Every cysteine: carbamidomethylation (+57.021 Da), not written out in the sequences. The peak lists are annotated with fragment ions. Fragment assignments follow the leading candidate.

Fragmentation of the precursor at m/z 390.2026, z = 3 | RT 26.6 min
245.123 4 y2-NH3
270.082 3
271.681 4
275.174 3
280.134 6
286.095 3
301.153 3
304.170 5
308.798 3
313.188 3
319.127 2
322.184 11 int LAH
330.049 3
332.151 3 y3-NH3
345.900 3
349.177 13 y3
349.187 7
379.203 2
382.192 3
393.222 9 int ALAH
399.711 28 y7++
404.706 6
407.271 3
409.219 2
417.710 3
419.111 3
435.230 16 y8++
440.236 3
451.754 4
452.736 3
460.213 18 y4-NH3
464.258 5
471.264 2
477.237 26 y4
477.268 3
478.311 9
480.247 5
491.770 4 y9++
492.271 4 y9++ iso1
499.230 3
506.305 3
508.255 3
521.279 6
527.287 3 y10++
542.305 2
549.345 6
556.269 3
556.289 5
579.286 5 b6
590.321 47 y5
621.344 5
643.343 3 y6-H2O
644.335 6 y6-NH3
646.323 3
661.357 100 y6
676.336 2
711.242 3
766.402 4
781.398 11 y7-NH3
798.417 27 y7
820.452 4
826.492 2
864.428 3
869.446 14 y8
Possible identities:
1) N[+0.9840]ALAHALQSSR (near certain)
PTMs: deamidation on N1
Formula: C48H81N17O17
Precursor error: -11.7 ppm
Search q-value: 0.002
Order taken from the database: S9-R11

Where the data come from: The sample was obtained from Mus musculus. Conditions of this sample: strain: C57BL/6; material: lung; extract: extracellular matrix. Protein digestion was performed with trypsin. Instrument of acquisition: Q Exactive HF.